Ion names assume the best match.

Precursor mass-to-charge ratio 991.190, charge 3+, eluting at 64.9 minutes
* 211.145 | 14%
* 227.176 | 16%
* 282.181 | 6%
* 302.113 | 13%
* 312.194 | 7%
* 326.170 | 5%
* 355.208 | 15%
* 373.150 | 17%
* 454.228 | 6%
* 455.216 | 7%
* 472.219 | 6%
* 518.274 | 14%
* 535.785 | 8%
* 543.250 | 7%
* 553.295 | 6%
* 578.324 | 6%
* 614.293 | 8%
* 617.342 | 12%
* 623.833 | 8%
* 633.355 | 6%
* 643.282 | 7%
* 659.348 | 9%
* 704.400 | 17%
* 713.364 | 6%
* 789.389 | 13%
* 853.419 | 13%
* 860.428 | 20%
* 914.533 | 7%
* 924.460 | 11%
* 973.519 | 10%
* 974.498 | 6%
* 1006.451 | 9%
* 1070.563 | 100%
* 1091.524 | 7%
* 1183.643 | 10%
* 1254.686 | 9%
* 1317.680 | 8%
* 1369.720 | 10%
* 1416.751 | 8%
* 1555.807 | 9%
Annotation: 355.208 [y3]; 518.274 [y4]; 617.342 [y5]; 789.389 [y7]; 860.428 [y8]; 973.519 [y9]; 1070.563 [y10]; 535.785 [y10 2+]; 1183.643 [y11]; 1254.686 [y12]; 1369.720 [y13]; 1555.807 [y14]; 227.176 [b2]; 633.355 [b5]; 704.400 [b6]; 914.533 [b8]; 623.833 [b11 2+]; 1317.680 [b12]; 659.348 [b12 2+]; 1416.751 [b13]; 211.145 [int. PL]; 282.181 [int. APL]; 302.113 [int. WD]; 312.194 [int. PLT]; 373.150 [int. WDA]; 454.228 [int. PLAGD]; 472.219 [int. PLTC[Carbamidomethyl]]; 553.295 [int. PLAGDV]; 614.293 [int. PLTC[Carbamidomethyl]AA]
Best match: LLYDKAPLTC[Carbamidomethyl]AAVWDALPLAGDVYHAK
Posterior probability: 99%
Molecular formula: C138H211N33O38S; Calculated monoisotopic mass: 2970.5314 Da; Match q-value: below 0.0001; Residues the ladder does not order: Y3-K5, P7-L8, T9-A11, G21-D22, H25-K27

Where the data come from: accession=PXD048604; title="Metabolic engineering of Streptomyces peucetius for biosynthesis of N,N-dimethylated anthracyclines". The origin of the sample is Streptomyces peucetius subsp. caesius. Proteins were cut into peptides with trypsin. Tandem mass spectra were obtained on Q Exactive HF by means of HCD fragmentation.